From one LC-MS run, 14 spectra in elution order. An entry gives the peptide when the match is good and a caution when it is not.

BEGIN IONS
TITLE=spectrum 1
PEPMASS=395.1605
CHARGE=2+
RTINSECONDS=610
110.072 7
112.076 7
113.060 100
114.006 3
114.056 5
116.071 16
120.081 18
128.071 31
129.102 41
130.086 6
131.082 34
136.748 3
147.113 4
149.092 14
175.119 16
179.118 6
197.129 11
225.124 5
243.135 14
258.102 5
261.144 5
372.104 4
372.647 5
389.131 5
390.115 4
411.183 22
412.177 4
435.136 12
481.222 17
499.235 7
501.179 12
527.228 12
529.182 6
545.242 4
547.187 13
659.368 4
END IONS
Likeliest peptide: none found

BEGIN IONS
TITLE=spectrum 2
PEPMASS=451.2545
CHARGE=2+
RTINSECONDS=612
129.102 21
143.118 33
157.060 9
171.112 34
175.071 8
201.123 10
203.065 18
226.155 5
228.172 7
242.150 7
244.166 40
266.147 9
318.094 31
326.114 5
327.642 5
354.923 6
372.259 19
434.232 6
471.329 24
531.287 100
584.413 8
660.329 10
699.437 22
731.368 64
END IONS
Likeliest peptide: SDDIVKPK
ID confidence: fairly confident
Peak identities:
129.102	y1-H2O
175.071	a2
203.065	b2
226.155	y2-H2O
244.166	y2
318.094	b3
372.259	y3
471.329	y4
584.413	y5
699.437	y6

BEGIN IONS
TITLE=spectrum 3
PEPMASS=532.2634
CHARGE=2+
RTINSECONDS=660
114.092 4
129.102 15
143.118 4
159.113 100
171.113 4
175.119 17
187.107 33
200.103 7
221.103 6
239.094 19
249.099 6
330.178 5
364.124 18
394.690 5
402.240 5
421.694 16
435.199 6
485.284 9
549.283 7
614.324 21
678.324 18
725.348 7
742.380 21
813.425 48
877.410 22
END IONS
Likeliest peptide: SVAQEM[+15.9949]NIR
ID confidence: fairly confident
Peak identities:
143.118	int(VA-CO)
159.113	a2
171.113	int(VA)
175.119	y1
187.107	b2
200.103	int(AQ)
394.690	y6-H2O^2
402.240	y3
485.284	y4-CH4SO
549.283	y4
614.324	y5-CH4SO
678.324	y5
742.380	y6-CH4SO
813.425	y7-CH4SO
877.410	y7

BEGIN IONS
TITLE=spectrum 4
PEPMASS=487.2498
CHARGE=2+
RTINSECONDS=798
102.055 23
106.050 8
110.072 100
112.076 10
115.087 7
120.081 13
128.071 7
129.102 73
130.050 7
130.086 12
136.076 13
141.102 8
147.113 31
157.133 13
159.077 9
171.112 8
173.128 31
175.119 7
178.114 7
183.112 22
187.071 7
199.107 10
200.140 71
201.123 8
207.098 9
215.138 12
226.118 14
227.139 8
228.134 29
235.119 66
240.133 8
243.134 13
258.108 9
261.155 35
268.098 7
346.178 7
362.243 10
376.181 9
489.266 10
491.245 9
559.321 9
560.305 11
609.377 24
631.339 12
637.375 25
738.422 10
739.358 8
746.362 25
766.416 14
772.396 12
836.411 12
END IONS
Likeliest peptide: NLDAAIDNK
ID confidence: confident
Peak identities:
129.102	y1-H2O
130.086	y1-NH3
147.113	y1
200.140	a2
228.134	b2
258.108	int(DAA)
261.155	y2
376.181	y3
489.266	y4
560.305	y5
631.339	y6
746.362	y7

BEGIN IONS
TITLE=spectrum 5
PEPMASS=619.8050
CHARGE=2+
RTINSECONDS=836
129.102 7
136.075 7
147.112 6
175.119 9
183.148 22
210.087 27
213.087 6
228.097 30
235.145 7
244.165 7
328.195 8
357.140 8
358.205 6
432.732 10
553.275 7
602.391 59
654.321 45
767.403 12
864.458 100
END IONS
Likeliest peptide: GSTEPITYSGAR
ID confidence: fairly confident
Peak identities:
136.075	imm. Y
175.119	y1
228.097	b3-H2O
357.140	b4-H2O
432.732	y8^2
553.275	y5
654.321	y6
767.403	y7
864.458	y8

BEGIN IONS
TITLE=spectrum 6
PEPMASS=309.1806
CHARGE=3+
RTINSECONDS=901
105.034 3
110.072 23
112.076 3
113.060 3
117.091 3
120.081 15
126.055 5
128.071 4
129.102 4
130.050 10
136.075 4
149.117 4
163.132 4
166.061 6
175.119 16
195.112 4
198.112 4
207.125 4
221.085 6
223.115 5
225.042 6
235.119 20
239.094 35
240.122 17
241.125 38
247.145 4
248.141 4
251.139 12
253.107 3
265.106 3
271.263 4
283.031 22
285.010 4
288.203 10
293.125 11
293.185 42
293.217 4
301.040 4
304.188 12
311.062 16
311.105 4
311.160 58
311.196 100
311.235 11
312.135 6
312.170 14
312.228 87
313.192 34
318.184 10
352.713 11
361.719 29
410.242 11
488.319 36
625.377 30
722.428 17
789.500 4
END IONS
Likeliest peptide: unassigned

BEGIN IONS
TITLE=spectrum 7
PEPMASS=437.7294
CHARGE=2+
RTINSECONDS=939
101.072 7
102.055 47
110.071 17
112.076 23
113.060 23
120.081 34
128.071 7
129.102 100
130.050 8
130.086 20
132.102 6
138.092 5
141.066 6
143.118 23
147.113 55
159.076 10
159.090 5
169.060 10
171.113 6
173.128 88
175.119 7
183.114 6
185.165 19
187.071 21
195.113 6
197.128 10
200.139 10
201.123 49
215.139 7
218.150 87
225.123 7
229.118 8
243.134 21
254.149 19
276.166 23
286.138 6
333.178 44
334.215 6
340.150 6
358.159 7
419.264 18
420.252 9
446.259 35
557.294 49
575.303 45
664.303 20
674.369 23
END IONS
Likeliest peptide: EGLELDAK
ID confidence: fairly confident
Peak identities:
102.055	a1
129.102	y1-H2O
130.086	y1-NH3
143.118	int(GL-CO)
147.113	y1
159.076	a2
169.060	b2-H2O
171.113	int(GL)
187.071	b2
200.139	y2-H2O
201.123	y2-NH3
215.139	int(LE-CO)
218.150	y2
225.123	int(LE-H2O)
229.118	int(LD)
243.134	int(LE)
333.178	y3
340.150	int(ELD-H2O)
358.159	int(ELD)
446.259	y4
557.294	y5-H2O
575.303	y5

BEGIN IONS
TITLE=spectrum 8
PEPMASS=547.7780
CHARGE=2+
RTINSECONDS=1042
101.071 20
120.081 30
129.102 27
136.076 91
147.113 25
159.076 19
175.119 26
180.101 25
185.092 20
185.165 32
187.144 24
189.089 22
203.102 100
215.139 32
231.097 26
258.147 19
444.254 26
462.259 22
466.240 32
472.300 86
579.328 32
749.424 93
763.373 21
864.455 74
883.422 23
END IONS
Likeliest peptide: TEDGLIYQR
ID confidence: fairly confident
Peak identities:
101.071	imm. Q
136.076	imm. Y
175.119	y1
203.102	a2
231.097	b2
466.240	y3
579.328	y4
749.424	y6
864.455	y7

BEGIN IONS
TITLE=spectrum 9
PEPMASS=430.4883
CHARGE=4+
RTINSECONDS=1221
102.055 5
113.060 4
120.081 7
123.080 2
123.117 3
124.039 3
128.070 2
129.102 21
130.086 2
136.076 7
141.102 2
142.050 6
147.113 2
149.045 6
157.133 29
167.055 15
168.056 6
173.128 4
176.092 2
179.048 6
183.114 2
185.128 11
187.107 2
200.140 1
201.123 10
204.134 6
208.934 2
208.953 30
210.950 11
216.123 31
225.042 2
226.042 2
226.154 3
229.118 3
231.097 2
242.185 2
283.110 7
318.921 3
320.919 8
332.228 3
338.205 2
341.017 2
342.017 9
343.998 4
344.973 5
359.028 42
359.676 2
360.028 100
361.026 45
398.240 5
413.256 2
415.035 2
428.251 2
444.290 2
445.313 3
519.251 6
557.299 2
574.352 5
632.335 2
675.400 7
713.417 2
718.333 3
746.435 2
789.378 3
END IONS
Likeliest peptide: ALAPKYEEAATELKGK
ID confidence: confident
Peak identities:
102.055	imm. E
129.102	y1-H2O
130.086	y1-NH3
136.076	imm. Y
147.113	y1
157.133	a2
185.128	b2
187.107	y2-NH3
204.134	y2
332.228	y3
338.205	y6^2
445.313	y4
574.352	y5
675.400	y6
746.435	y7

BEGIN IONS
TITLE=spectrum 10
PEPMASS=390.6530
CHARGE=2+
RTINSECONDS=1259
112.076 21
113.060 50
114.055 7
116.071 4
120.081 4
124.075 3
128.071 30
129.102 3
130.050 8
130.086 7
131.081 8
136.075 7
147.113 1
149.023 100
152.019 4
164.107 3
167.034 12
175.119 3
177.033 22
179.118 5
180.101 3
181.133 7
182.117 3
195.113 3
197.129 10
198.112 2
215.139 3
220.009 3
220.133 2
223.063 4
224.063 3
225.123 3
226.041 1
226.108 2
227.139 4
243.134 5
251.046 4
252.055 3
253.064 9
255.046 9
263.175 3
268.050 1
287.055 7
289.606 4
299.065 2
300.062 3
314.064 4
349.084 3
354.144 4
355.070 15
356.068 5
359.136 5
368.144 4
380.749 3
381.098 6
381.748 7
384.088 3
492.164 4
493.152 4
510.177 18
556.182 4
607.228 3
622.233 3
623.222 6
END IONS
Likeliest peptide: none found

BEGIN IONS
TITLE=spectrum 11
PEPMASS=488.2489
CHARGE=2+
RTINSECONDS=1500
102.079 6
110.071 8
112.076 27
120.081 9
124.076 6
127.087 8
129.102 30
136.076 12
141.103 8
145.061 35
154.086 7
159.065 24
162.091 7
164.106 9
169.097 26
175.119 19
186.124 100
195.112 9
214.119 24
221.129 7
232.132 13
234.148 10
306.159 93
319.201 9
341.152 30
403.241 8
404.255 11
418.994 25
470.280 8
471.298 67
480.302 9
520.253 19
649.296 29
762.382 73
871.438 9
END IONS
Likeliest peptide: NVLEVDMR
ID confidence: fairly confident
Peak identities:
175.119	y1
186.124	a2
214.119	b2
306.159	y2
520.253	y4
649.296	y5
762.382	y6

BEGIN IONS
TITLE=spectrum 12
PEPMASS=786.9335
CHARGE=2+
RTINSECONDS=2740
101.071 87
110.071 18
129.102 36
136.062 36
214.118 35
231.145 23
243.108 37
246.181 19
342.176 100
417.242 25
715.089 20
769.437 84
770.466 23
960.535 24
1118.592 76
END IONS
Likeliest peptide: VNQIGTLTESIQAAK
ID confidence: fairly confident
Peak identities:
101.071	imm. Q
129.102	y1-H2O
214.118	b2
243.108	int(NQ)
342.176	b3
417.242	y4
960.535	y9

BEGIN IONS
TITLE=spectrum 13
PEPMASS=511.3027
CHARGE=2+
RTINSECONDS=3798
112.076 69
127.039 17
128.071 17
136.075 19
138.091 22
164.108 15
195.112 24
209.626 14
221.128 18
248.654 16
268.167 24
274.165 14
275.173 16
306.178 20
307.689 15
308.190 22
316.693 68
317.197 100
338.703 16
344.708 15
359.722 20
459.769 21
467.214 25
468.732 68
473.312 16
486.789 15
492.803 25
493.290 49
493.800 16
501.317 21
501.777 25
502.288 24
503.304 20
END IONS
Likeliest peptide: unknown

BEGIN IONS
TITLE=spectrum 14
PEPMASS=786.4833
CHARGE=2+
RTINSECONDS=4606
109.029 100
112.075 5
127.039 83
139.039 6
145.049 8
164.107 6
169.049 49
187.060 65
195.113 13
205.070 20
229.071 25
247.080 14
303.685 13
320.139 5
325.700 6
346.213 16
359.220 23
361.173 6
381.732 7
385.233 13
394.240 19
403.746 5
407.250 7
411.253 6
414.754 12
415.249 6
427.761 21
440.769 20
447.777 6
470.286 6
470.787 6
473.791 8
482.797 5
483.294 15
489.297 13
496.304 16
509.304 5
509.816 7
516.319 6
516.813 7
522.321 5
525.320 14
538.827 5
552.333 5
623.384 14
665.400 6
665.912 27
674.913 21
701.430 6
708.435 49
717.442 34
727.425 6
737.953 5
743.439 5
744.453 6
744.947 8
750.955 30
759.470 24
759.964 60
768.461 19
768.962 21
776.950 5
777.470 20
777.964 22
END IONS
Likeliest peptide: none found

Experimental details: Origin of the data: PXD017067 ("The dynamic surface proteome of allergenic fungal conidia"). Live conidia washed in ammonium bicarbonate, shaved with trypsin for 5 min, filtered and dried; secreted proteins purified by C4 SPE and digested. Nano-RSLC C18 reversed-phase, Q Exactive Plus/HF, positive mode, Top10 DDA with HCD. The digest was prepared with trypsin.